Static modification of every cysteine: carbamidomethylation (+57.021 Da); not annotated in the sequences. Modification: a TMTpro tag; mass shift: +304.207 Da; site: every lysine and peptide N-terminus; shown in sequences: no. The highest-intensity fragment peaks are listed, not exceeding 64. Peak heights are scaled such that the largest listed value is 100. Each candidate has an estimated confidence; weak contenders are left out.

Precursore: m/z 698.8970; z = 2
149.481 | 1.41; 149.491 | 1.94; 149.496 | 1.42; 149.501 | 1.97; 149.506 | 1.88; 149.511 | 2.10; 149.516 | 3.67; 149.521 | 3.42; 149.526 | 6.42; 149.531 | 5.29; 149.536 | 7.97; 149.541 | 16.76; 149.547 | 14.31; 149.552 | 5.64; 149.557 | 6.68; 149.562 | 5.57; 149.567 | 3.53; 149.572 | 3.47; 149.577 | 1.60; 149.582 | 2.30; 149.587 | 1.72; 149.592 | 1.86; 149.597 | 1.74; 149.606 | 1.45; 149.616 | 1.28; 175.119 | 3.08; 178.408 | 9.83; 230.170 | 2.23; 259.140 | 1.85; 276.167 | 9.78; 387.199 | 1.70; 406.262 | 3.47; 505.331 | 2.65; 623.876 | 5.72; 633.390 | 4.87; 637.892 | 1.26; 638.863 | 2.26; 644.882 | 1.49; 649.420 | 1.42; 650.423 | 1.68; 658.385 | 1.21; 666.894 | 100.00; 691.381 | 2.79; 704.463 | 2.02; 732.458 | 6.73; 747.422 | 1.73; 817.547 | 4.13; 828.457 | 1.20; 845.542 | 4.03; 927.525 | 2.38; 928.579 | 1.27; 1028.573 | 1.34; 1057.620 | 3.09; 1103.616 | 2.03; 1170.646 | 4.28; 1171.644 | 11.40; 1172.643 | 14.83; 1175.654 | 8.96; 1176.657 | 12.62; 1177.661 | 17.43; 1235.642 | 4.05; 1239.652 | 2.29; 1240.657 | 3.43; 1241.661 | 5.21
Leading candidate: TVQVIM[Oxidation]ETR
Certainty: 0.90
Mods: oxidation on M6
Molecular formula: C53[13C]7H106N14[15N]2O19S
Calculated monoisotopic mass: 1395.7716 Da
Mass error: +5.6 ppm
Share of listed intensity explained: 41%
Backbone bonds with an ion: 7 of 8
Taxon: Homo sapiens
Measured neutral mass: 1395.779 Da
Residues the ladder does not order: M6-E7
What each peak is: 175.12 = y1 | 276.17 = y2 | 406.26 = b1 | 505.33 = b2 | 633.39 = b3 | 732.46 = b4 | 845.54 = b5 | 259.14 = y2-NH3 | 387.20 = y3-H2O | 828.46 = y7-CH4SO | 927.53 = y8-CH4SO | 928.58 = b6-CH4SO | 1057.62 = b7-CH4SO | 1103.62 = b7-H2O | 704.46 = a4 | 817.55 = a5 | 666.89 = precursor-CH4SO²⁺

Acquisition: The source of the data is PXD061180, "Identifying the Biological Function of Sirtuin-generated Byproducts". The sample analysed here came from Homo sapiens. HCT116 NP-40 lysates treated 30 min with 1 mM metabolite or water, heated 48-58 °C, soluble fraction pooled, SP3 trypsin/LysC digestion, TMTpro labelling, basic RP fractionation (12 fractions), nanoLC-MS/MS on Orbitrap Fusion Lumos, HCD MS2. Conditions of this sample: strain: HCT116; material: cell lysate; extract: soluble fraction after 48-58 °C heat gradient; multiplexed treatments: water control, O-acetyl-ADP-ribose, ADP-ribose, nicotinamide, NAD, AMP (1 mM each). The peptides come from proteins digested with trypsin. Recorded with HCD fragmentation (instrument: Orbitrap Fusion Lumos).